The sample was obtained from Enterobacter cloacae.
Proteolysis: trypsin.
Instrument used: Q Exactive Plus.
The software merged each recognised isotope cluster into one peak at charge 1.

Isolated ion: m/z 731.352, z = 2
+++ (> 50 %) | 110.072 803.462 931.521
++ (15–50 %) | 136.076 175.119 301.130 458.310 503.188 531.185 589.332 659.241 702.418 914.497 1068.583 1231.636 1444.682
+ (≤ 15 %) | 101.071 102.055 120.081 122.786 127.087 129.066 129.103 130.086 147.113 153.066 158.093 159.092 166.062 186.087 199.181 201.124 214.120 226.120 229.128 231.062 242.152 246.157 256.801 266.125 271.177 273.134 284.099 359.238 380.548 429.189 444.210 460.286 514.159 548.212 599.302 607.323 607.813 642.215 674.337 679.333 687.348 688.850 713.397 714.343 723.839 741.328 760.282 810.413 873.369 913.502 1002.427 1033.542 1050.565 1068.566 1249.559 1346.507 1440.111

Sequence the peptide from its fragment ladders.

With m/z 731.352 and charge 2+, the precursor has a neutral mass of 1460.689 Da.

Here is the y series, read from the C-terminus and starting from water plus a proton (19.018):
y1 175.119: +156.101 = R
y2 246.157: +71.038 = A
y3 359.238: +113.081 = L/I
y4 460.286: +101.048 = T
y5 589.332: +129.046 = E
y6 702.418: +113.086 = L/I
y7 803.462: +101.044 = T
y8 931.521: +128.059 = Q
y9 1068.583: +137.062 = H
y10 1231.636: +163.053 = Y
Intact peptide (MH+) less the final y ion: 230.06 = tentatively D + D

Reading the b ions from the N-terminus, with a proton (1.007) as the start:
b2 231.062: +230.055 = tentatively D + D
b4 531.185: +300.123 = perhaps H + Y, or N + W (order unknown)
b5 659.241: +128.056 = Q
b6 760.282: +101.041 = T
b7 873.369: +113.087 = L/I
b8 1002.427: +129.058 = E

That gives {230.055}YHQTLETLAR; these steps do not settle the rest. Mass does not tell L from I, so L stands for either.

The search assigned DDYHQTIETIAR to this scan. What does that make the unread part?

DD weighs 230.054, for the gap of 230.055.
The whole peptide comes to 1460.690 Da, against 1460.689 measured.

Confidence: 99%
Labelled peaks:
* 175.119 = y1
* 246.157 = y2
* 359.238 = y3
* 460.286 = y4
* 589.332 = y5
* 702.418 = y6
* 803.462 = y7
* 931.521 = y8
* 1068.583 = y9
* 1231.636 = y10
* 231.062 = b2
* 531.185 = b4
* 659.241 = b5
* 760.282 = b6
* 873.369 = b7
* 1002.427 = b8
* 158.093 = y1-NH3
* 229.128 = y2-NH3
* 913.502 = y8-H2O
* 914.497 = y8-NH3
* 1050.565 = y9-H2O
* 607.323 = y10-H2O++
* 607.813 = y10-NH3++
* 642.215 = b5-NH3
* 503.188 = a4
* 266.125 = HQ internal
* 273.134 = YH-CO internal
* 301.130 = YH internal
* 429.189 = YHQ internal
* 101.071 = Imm-Q
* 102.055 = Imm-E
* 110.072 = Imm-H
* 136.076 = Imm-Y